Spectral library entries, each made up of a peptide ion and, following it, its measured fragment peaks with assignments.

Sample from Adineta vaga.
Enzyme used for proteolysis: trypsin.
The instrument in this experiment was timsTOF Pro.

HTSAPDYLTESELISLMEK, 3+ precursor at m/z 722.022
296.195	12	?
315.144	10	?
397.188	10	b4
407.199	20	y3
443.209	24	b8²⁺
484.727	27	b9-H2O²⁺
488.317	17	?
493.737	11	b9²⁺
520.279	18	y4
592.760	11	b11-H2O²⁺
601.344	10	?
603.347	26	?
607.313	54	y5
609.263	90	b6
657.285	18	b12-H2O²⁺
716.432	14	?
720.396	53	y6
723.723	11	?
744.339	11	?
745.334	11	?
754.313	17	b7-H2O
772.325	100	b7
830.472	12	?
833.480	60	y7
857.418	10	a8
867.400	19	b8-H2O
885.411	43	b8
887.427	13	?
931.519	20	?
954.977	9	y17-NH3²⁺
962.521	18	y8
986.462	12	b9
1046.550	43	?
1049.551	20	y9
1050.556	23	y9 iso1
1117.581	31	?
1178.606	12	y10
1230.660	15	?
1279.651	12	y11
1331.574	10	b12
Certainty: 0.99

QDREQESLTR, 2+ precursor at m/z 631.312
251.152	6	?
259.141	8	y2-NH3
276.162	9	?
303.215	7	?
407.728	5	?
415.148	5	?
460.744	5	?
476.284	14	y4
509.768	16	y8²⁺
526.178	9	?
545.344	13	?
565.776	6	?
567.786	7	?
570.272	10	?
574.279	23	?
602.294	6	?
605.327	9	y5
609.303	11	?
610.298	9	?
613.302	7	?
613.795	22	?
614.778	6	?
616.373	24	?
621.812	9	?
622.305	81	p-H2O²⁺
622.805	81	p-NH3²⁺
623.306	100	p-NH3²⁺ iso1
703.412	25	?
733.385	11	y6
738.382	9	?
786.334	18	b6
862.425	7	y7
873.372	6	b7
874.382	7	?
919.489	9	?
953.466	6	?
978.510	18	?
986.456	11	b8
1010.489	18	?
1034.503	13	?
Certainty: 0.99

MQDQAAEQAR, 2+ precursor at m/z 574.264
358.106	5	b3-NH3
374.214	12	y3
375.134	8	b3
386.171	5	int. DQAA
392.165	7	?
426.159	4	?
459.273	4	?
486.166	4	b4-NH3
490.739	4	?
491.224	4	?
499.737	17	y9-H2O²⁺
503.193	7	b4
503.258	23	y4
509.242	7	?
550.264	4	?
556.744	10	?
557.740	6	?
565.749	9	p-NH3²⁺
566.253	9	p-NH3²⁺ iso1
602.781	4	?
645.334	54	y6
647.344	7	?
659.327	9	?
708.863	5	?
742.361	7	?
756.361	10	y7-NH3
758.866	4	?
766.370	13	?
773.388	39	y7
775.393	12	?
809.889	8	?
810.392	16	?
843.406	10	?
871.396	13	y8-NH3
888.417	100	y8
980.467	9	?
982.432	6	?
999.448	17	y9-NH3
1016.471	10	y9
1027.456	4	?
Certainty: 0.99

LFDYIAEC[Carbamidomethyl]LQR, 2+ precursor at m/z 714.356
233.166	19	a2
261.159	14	b2
376.188	57	b3
392.185	7	int. DYI
399.241	6	y3-NH3
426.167	15	int. FDY
494.223	5	?
511.259	20	a4
539.253	16	b4
576.294	28	y4
584.623	5	?
592.014	6	?
603.783	7	?
605.805	5	?
606.333	6	?
616.245	5	?
644.365	16	?
652.335	7	b5
656.289	8	?
657.871	15	?
658.383	6	?
661.331	5	?
687.323	5	y5-H2O
705.337	44	y5
707.330	9	?
742.319	12	?
743.322	19	?
776.372	100	y6
844.509	13	?
856.415	6	?
857.408	5	?
867.410	6	?
867.447	5	?
874.419	6	?
889.457	78	y7
984.467	7	?
1033.557	6	?
1052.521	37	y8
1103.587	6	?
1167.545	29	y9
Certainty: 0.99

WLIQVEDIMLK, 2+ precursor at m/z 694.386
255.147	9	?
272.176	83	a2
300.170	63	b2
330.129	8	?
344.145	6	int. VED
358.159	7	int. EDI
366.180	8	y6-NH3²⁺
374.253	8	?
413.255	17	b3
455.180	7	?
479.264	6	y8-H2O²⁺
504.319	18	y4
541.318	10	b4
568.266	12	?
583.342	8	?
585.286	15	?
588.273	10	?
606.340	7	?
619.353	11	y5
621.305	7	?
640.381	13	b5
672.389	9	?
680.355	6	?
685.871	19	p-NH3²⁺
699.381	6	?
701.359	7	?
717.333	7	?
748.391	56	y6
790.400	7	?
829.415	19	?
847.459	71	y7
870.467	11	?
884.446	9	b7
917.492	6	?
957.507	13	y8-H2O
958.495	22	y8-NH3
975.487	6	?
975.519	100	y8
1088.601	81	y9
1201.696	9	y10
Certainty: 0.99